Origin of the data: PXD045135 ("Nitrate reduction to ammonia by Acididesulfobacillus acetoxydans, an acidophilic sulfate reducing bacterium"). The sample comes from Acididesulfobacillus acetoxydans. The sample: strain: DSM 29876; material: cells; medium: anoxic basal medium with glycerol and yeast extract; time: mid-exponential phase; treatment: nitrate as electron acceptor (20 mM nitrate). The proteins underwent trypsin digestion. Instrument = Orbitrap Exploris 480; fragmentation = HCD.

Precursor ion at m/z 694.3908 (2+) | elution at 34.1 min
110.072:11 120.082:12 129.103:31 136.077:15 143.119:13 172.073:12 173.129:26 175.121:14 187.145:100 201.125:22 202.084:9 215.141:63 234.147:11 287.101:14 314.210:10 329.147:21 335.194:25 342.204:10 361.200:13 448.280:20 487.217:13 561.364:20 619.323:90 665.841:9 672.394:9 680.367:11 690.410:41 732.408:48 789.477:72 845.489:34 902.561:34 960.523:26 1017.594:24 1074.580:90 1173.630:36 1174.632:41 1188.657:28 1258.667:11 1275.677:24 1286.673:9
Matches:
#1 TIVNDIIPAFER [very high, 99%]
PTMs: none; Molecular formula: C63H102N16O19; Precursor error: +11.8 ppm; Backbone bonds with an ion: 7 of 11; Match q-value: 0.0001; Protein match: Bacterial extracellular solute-binding protein (DEACI_0042, A0A8S0WR61); Protein positions: 55-66; Measured neutral mass: 1386.767 Da; Stretches of unproven order: T1-I2, P8-E11
Ions assigned: 175.121 y_1+, 619.323 y_5+, 732.408 y_6+, 845.489 y_7+, 960.523 y_8+, 1173.630 y_10+, 215.141 b_2+, 314.210 b_3+, 187.145 a_2+, 329.147 internal VND, 342.204 internal DII, 120.082 immonium F, 1174.632 y_10+ isotope